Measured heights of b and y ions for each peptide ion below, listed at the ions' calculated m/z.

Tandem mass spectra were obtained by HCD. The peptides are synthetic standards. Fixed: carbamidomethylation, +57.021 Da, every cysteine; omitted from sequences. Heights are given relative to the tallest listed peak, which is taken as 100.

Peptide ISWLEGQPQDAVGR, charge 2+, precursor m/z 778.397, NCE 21
175.119  2 [y1], 232.140  18 [y2], 331.209  6 [y3], 387.203  17 [b3], 402.246  5 [y4], 500.287  14 [b4], 517.273  5 [y5], 585.299  6 [y11(2+)], 629.329  17 [b5], 678.339  29 [y12(2+)]
686.351  5 [b6], 721.855  6 [y13(2+)], 742.384  100 [y7], 814.409  32 [b7], 870.443  9 [y8], 927.464  45 [y9], 1039.521  3 [b9], 1056.507  32 [y10], 1169.591  12 [y11], 1225.585  2 [b11]
1324.653  6 [b12]

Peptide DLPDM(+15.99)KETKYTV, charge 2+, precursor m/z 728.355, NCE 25
219.134  7 [y2], 229.118  6 [b2], 382.197  4 [y3], 508.260  5 [y8(2+)], 510.292  2 [y4], 537.760  1 [b9(2+)], 611.340  3 [y5], 614.300  100 [y10(2+)], 619.292  9 [b10(2+)], 669.816  10 [b11(2+)]
670.842  19 [y11(2+)], 740.383  2 [y6], 845.371  2 [b7], 868.477  2 [y7], 946.419  1 [b8], 1015.513  2 [y8], 1074.514  3 [b9], 1130.540  1 [y9], 1227.593  5 [y10], 1237.577  1 [b10]

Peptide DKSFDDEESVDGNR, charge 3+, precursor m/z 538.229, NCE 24
244.129  6 [b2], 280.643  8 [y5(2+)], 289.162  2 [y2], 324.159  5 [y6(2+)], 331.161  1 [b3], 346.183  31 [y3], 354.645  1 [b6(2+)], 388.680  2 [y7(2+)], 419.167  4 [b7(2+)], 461.210  100 [y4]
478.230  4 [b4], 483.688  5 [b8(2+)], 510.715  1 [y9(2+)], 527.204  7 [b9(2+)], 560.279  30 [y5], 568.229  2 [y10(2+)], 593.257  8 [b5], 634.252  1 [b11(2+)], 647.311  44 [y6], 708.284  14 [b6]
776.353  9 [y7], 837.326  22 [b7], 966.369  18 [b8], 1053.401  17 [b9]

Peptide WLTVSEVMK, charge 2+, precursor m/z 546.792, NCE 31
147.113  8 [y1], 278.153  9 [y2], 300.171  16 [b2], 377.222  6 [y3], 401.218  4 [b3], 506.264  4 [y4], 593.296  17 [y5], 692.365  18 [y6], 793.412  100 [y7], 906.496  27 [y8]

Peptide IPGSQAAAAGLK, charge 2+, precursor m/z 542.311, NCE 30
147.113  2 [y1], 211.144  3 [b2], 388.255  1 [y4], 459.293  1 [y5], 485.769  100 [y11(2+)], 530.330  3 [y6], 601.367  5 [y7], 729.425  2 [y8], 816.457  3 [y9], 824.426  2 [b10]
873.479  11 [y10], 970.532  5 [y11]

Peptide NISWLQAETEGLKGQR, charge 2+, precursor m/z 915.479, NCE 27
228.134  30 [b2], 315.166  10 [b3], 360.199  20 [y3], 614.330  20 [b5], 658.399  20 [y6], 665.360  10 [y12(2+)], 758.399  50 [y13(2+)], 801.915  100 [y14(2+)], 888.490  30 [y8], 1017.532  40 [y9]
1088.569  70 [y10], 1216.628  80 [y11], 1329.712  60 [y12], 1515.791  20 [y13], 1602.823  30 [y14]

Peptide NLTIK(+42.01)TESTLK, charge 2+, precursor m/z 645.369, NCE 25
147.113  7 [y1], 228.134  42 [b2], 260.197  2 [y2], 329.182  17 [b3], 361.245  4 [y3], 424.740  4 [y7(2+)], 442.266  3 [b4], 448.277  5 [y4], 481.282  8 [y8(2+)], 531.806  35 [y9(2+)]
577.319  7 [y5], 588.348  7 [y10(2+)], 612.372  4 [b5], 678.367  32 [y6], 713.419  2 [b6], 848.472  60 [y7], 961.556  45 [y8], 1062.604  100 [y9]

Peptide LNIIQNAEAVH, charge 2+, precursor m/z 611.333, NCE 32
156.077  26 [y1], 228.134  100 [b2], 255.145  9 [y2], 326.182  9 [y3], 341.218  36 [b3], 384.685  1 [y7(2+)], 441.227  2 [y8(2+)], 454.302  2 [b4], 455.225  5 [y4], 526.262  5 [y5]
640.305  15 [y6], 768.363  20 [y7], 881.448  27 [y8], 994.532  10 [y9], 1108.575  2 [y10]

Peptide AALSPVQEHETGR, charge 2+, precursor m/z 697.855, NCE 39
143.081  21 [b2], 175.119  12 [y1], 232.140  8 [y2], 256.166  21 [b3], 333.188  26 [y3], 343.198  10 [b4], 428.699  6 [y7(2+)], 440.250  2 [b5], 462.231  17 [y4], 478.233  10 [y8(2+)]
526.760  30 [y9(2+)], 570.276  8 [y10(2+)], 599.290  50 [y5], 728.332  34 [y6], 856.391  49 [y7], 955.459  26 [y8], 1052.512  100 [y9], 1139.544  31 [y10], 1252.628  4 [y11]

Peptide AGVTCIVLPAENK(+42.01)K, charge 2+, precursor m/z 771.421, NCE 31
129.066  1 [b2], 147.113  2 [y1], 228.134  7 [b3], 317.218  9 [y2], 329.182  7 [b4], 431.261  9 [y3], 489.213  7 [b5], 560.304  7 [y4], 602.297  7 [b6], 631.341  6 [y5]
701.365  5 [b7], 728.394  100 [y6], 841.478  41 [y7], 940.546  38 [y8], 1053.630  13 [y9], 1213.661  10 [y10], 1314.709  5 [y11]

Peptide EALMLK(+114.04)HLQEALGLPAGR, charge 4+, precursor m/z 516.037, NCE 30
175.119  3 [y1], 200.619  64 [y4(2+)], 201.087  10 [b2], 232.140  5 [y2], 257.161  1 [y5(2+)], 303.178  20 [y3], 314.171  9 [b3], 400.230  100 [y4], 513.314  2 [y5], 558.296  2 [b5]
570.336  10 [y6], 589.821  3 [b9(2+)], 654.342  3 [b10(2+)], 683.420  1 [y7], 689.861  5 [b11(2+)], 746.403  2 [b12(2+)], 752.423  5 [y13(2+)], 774.914  9 [b13(2+)], 1178.635  1 [b9]

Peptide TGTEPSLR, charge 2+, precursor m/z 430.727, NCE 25
159.076  16 [b2], 175.119  4 [y1], 236.648  11 [y4(2+)], 260.124  9 [b3], 351.693  2 [y6(2+)], 375.235  3 [y3], 389.167  4 [b4], 472.288  100 [y4], 601.330  20 [y5], 702.378  18 [y6]
759.400  11 [y7]

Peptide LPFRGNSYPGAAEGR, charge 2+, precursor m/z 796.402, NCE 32
175.119  40 [y1], 211.144  11 [b2], 232.140  100 [y2], 432.220  7 [y4], 514.314  27 [b4], 616.315  5 [b12(2+)], 617.800  8 [y12(2+)], 657.331  76 [y7], 685.378  5 [b6], 691.334  10 [y13(2+)]
739.860  26 [y14(2+)], 820.395  23 [y8], 935.473  55 [b8], 1021.470  8 [y10], 1078.491  74 [y11], 1160.585  20 [b11], 1231.622  10 [b12], 1360.664  58 [b13], 1417.686  9 [b14]

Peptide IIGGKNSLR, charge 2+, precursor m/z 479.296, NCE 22
175.119  5 [y1], 227.175  29 [b2], 284.197  3 [b3], 337.701  2 [y6(2+)], 341.218  2 [b4], 366.212  64 [y7(2+)], 375.235  1 [y3], 422.754  54 [y8(2+)], 469.313  2 [b5], 489.278  8 [y4]
617.373  2 [y5], 674.394  5 [y6], 731.416  100 [y7], 844.500  4 [y8]